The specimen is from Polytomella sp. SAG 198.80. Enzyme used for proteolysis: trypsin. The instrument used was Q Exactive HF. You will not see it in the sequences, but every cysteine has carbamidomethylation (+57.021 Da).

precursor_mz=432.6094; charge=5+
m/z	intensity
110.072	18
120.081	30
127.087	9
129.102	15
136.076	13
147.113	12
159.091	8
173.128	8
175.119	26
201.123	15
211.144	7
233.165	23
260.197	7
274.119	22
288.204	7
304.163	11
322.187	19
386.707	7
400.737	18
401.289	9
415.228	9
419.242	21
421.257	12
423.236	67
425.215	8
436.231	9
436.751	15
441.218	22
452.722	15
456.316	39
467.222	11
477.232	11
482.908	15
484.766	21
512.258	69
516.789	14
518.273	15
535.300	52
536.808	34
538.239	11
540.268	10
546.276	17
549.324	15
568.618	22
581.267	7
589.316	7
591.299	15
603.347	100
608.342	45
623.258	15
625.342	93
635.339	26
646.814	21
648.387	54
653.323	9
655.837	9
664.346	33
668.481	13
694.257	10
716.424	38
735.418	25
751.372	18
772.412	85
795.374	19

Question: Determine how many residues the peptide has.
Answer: 19 residues.

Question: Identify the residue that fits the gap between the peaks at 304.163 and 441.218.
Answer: The observed gap, 137.055, agrees with the residue mass of histidine (H), 137.059.

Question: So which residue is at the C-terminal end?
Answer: R, that is, arginine.

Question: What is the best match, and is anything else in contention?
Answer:
* GPDWSGLHQTGNHFLAHER (prob. 99%)

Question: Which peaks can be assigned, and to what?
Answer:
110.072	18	imm(H)
120.081	30	imm(F)
127.087	9	a2
129.102	15	?
136.076	13	?
147.113	12	?
159.091	8	imm(W)
173.128	8	?
175.119	26	y1
201.123	15	?
211.144	7	?
233.165	23	?
260.197	7	?
274.119	22	?
288.204	7	?
304.163	11	y2
322.187	19	internal LAH
386.707	7	y6^2
400.737	18	?
401.289	9	?
415.228	9	?
419.242	21	?
421.257	12	?
423.236	67	?
425.215	8	?
436.231	9	internal GLHQ
436.751	15	?
441.218	22	y3
452.722	15	?
456.316	39	?
467.222	11	?
477.232	11	?
482.908	15	y12^3
484.766	21	?
512.258	69	y4
516.789	14	?
518.273	15	?
535.300	52	?
536.808	34	?
538.239	11	?
540.268	10	?
546.276	17	?
549.324	15	?
568.618	22	y15^3
581.267	7	?
589.316	7	?
591.299	15	y10^2
603.347	100	?
608.342	45	?
623.258	15	?
625.342	93	y5
635.339	26	?
646.814	21	y11-NH3^2
648.387	54	?
653.323	9	?
655.837	9	?
664.346	33	?
668.481	13	?
694.257	10	?
716.424	38	?
735.418	25	?
751.372	18	?
772.412	85	y6
795.374	19	?

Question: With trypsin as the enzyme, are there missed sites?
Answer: The peptide contains none.

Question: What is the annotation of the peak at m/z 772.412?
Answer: At m/z 772.412: y6, corresponding to the last 6 residues (FLAHER), charge 1+.

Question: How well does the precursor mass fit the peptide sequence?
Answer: Against the calculated m/z of 432.6091, the error is +0.6 ppm.

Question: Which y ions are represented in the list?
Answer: y1, y2, y3, y4, y5, y6, y10, y12 and y15.